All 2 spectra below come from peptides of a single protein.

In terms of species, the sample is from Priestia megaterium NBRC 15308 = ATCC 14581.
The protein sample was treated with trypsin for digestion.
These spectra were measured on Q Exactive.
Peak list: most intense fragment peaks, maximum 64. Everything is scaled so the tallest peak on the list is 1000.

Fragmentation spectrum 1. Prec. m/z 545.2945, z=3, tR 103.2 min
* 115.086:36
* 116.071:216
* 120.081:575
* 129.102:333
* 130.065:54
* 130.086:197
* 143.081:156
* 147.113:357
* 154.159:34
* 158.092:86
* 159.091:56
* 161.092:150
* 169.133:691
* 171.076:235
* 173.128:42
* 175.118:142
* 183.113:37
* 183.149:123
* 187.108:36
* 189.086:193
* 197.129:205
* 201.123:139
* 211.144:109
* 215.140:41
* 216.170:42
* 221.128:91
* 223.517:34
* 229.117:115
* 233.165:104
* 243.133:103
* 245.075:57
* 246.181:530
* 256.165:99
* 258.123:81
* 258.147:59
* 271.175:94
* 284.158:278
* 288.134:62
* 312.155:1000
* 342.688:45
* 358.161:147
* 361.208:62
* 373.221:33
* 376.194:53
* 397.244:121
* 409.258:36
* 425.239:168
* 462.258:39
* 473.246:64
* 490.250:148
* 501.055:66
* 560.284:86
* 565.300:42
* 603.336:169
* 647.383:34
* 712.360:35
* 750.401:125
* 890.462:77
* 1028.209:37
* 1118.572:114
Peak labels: 312.155 PVD internal, 120.081 imm. F, 246.181 y2, 147.113 y1, 129.102 y1-H2O, 284.158 b3-H2O, 171.076 b2-H2O, 130.086 y1-NH3, 189.086 b2, 603.336 y5, 425.239 LPVD internal, 161.092 a2, 490.250 y4, 358.161 LED internal, 750.401 y6, 1118.572 y10-H2O, 560.284 y10-NH3²⁺, 890.462 y8-H2O, 361.208 y3
Putative IDs:
1) STLPVDIGTFLEDVK (confident, 99%)

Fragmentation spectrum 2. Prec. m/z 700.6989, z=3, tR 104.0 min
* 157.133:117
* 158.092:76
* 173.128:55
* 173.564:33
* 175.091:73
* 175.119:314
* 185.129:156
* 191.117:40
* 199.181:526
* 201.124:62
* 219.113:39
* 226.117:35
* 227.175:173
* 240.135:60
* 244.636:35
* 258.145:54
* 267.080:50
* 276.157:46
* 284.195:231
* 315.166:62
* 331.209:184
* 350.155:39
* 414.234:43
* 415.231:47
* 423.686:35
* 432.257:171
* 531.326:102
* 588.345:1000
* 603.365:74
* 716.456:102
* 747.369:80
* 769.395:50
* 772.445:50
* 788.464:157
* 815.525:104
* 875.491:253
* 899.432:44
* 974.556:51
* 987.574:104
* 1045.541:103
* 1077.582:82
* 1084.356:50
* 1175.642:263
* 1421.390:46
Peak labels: 588.345 y6, 175.119 y1, 875.491 y9, 331.209 y3, 432.257 y4, 788.464 y8, 185.129 b2, 157.133 a2, 531.326 y5, 1077.582 y11, 747.369 b8, 158.092 y1-NH3, 315.166 GVTG internal, 201.124 SL internal, 240.135 SLG-H2O internal, 173.128 SL-CO internal, 258.145 SLG internal, 974.556 y10, 267.080 YC internal, 415.231 y4-NH3
Putative IDs:
1) IAADATGFLYCVSSLGVTGVR (confident, 99%)

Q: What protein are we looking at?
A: Tryptophan synthase alpha chain (trpA, A0A0B6AB68).

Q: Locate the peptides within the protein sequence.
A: IAADATGFLYCVSSLGVTGVR (148-168), STLPVDIGTFLEDVK (169-183).

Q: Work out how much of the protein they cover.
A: 36 out of 258 residues (14%).